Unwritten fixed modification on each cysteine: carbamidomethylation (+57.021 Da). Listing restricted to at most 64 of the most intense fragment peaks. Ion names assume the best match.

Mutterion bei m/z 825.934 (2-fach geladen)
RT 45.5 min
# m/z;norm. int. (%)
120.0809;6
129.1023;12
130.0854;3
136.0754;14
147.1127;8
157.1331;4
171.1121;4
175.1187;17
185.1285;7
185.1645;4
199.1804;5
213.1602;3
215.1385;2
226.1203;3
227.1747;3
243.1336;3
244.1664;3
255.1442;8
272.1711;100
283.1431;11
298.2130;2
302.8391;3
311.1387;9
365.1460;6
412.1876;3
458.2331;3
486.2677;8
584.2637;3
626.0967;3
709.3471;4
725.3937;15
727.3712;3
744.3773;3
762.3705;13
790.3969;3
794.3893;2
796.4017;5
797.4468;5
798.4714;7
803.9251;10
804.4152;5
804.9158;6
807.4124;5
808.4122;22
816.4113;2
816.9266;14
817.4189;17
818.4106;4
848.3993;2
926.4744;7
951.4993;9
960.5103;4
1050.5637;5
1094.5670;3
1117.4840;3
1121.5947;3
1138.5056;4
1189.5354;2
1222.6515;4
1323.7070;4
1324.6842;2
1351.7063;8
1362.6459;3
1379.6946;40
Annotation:
175.1187	y1 +R
272.1711	y2 +P
458.2331	y4 +GE
725.3937	y7 +PGL
311.1387	b2 +YF
412.1876	b3 +T
926.4744	b8
1379.6946	b13
255.1442	y2-NH3
951.4993	y9-NH3
1050.5637	y10-NH3
1121.5947	y11-NH3
1222.6515	y12-NH3
1323.7070	y13-NH3
283.1431	a2
1351.7063	a13
816.9266	p-H2O++
817.4189	p-NH3++
171.1121	int. AV
120.0809	imm. F
136.0754	imm. Y
Proposed peptide: YFTTAVSRPGLGEPR
How sure: confident
Alternative assignments: none in contention
PTMs: none; Elemental formula: C74H115N21O22; Monoisotopic mass: 1649.8526 Da; Explained intensity: 59%; Bonds covered: 6 of 14; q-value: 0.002; Neutral mass: 1649.853 Da; Order not shown by the fragments: Y1-F2, T4-R8, P9-L11, G12-E13

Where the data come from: The sample is from Mus musculus. Experimental condition: strain: C57BL/6; material: jejunum enterocytes. Protease: trypsin. Fragmentation: HCD.